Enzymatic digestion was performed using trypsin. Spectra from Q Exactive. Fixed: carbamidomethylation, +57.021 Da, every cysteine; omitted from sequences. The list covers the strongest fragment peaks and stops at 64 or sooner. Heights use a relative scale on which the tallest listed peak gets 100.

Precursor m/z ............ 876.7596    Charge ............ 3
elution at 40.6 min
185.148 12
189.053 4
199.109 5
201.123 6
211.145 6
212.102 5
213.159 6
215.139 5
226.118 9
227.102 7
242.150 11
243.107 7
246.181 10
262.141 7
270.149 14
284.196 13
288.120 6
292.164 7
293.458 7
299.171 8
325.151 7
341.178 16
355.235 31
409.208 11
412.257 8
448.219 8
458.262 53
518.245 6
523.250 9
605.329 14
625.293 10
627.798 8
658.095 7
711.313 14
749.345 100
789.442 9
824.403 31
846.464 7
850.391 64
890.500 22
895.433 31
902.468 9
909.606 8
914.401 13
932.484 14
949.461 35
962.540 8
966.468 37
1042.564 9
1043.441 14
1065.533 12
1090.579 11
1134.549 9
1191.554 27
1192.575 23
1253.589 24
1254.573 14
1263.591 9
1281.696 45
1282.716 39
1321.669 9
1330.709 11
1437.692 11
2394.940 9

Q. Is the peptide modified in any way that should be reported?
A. Nope.

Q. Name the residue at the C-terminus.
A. Lysine, symbol K.

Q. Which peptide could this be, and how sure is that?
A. VHDDMLLAASEALANQVTPENFDK
Assignment confidence: near certain, 99%

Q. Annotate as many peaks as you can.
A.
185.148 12 ?
189.053 4 ?
199.109 5 TP internal
201.123 6 VT internal
211.145 6 ?
212.102 5 ?
213.159 6 ?
215.139 5 ?
226.118 9 ?
227.102 7 PE internal
242.150 11 ?
243.107 7 NQ internal
246.181 10 ?
262.141 7 y2+
270.149 14 ?
284.196 13 ?
288.120 6 ASE internal
292.164 7 ?
293.458 7 ?
299.171 8 LAN internal
325.151 7 ?
341.178 16 ?
355.235 31 ?
409.208 11 y3+
412.257 8 ?
448.219 8 b8++
458.262 53 ?
518.245 6 b10-H2O++
523.250 9 y4+
605.329 14 ?
625.293 10 ?
627.798 8 ?
658.095 7 ?
711.313 14 b6+
749.345 100 y6+
789.442 9 ?
824.403 31 b7+
846.464 7 ?
850.391 64 y7+
890.500 22 ?
895.433 31 b8+
902.468 9 ?
909.606 8 ?
914.401 13 ?
932.484 14 ?
949.461 35 y8+
962.540 8 ?
966.468 37 b9+
1042.564 9 ?
1043.441 14 ?
1065.533 12 ?
1090.579 11 ?
1134.549 9 ?
1191.554 27 y10+
1192.575 23 ?
1253.589 24 b12+
1254.573 14 ?
1263.591 9 ?
1281.696 45 ?
1282.716 39 ?
1321.669 9 ?
1330.709 11 ?
1437.692 11 b14+
2394.940 9 ?

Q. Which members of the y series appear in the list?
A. y2, y3, y4, y6, y7, y8 and y10.

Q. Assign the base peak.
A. Ion y6+ is the peak at m/z 749.345: the last 6 residues (PENFDK), charge 1+.

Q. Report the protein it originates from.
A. Malic enzyme (GSMUA_169910.1, A0A804JJ83, Musa acuminata), residues 510 to 533; it is shared, with other genes numbering 1.